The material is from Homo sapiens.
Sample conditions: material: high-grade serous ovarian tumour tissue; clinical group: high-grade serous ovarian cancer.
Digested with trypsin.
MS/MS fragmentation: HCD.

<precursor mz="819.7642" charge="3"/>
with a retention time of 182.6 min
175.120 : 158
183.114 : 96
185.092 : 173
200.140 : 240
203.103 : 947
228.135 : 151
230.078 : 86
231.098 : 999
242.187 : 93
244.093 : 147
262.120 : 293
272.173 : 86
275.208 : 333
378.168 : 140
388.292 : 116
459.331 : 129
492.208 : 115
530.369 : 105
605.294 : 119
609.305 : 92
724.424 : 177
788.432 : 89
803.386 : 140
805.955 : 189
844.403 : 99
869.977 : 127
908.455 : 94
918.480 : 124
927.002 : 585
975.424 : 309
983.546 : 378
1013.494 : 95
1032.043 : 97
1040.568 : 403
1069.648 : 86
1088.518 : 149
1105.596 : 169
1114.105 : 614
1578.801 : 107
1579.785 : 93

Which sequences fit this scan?
TEFNLNQYYQRDELLAAIKK
Certainty: secure, 99%
Lower-ranked matches: n/a

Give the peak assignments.
- 231.098: b2
- 203.103: a2
- 1114.105: y18 2+
- 927.002: y15 2+
- 1040.568: y17 2+
- 983.546: y16 2+
- 275.208: y2
- 262.120: FN internal
- 200.140: NL-CO internal
- 805.955: y13 2+
- 724.424: y12 2+
- 1105.596: y18-NH3 2+
- 228.135: NL internal
- 378.168: b3
- 459.331: y4
- 869.977: y14 2+
- 918.480: y15-NH3 2+
- 605.294: b5
- 388.292: y3
- 492.208: b4
- 530.369: y5
- 1032.043: y17-NH3 2+
- 242.187: IK internal

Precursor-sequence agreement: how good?
The calculated value is m/z 819.7639, and the resulting error is +0.3 ppm.

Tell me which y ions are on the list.
y2, y3, y4, y5, y12, y13, y14, y15, y16, y17 and y18.

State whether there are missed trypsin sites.
Count: 2. Location: after R11 and K19.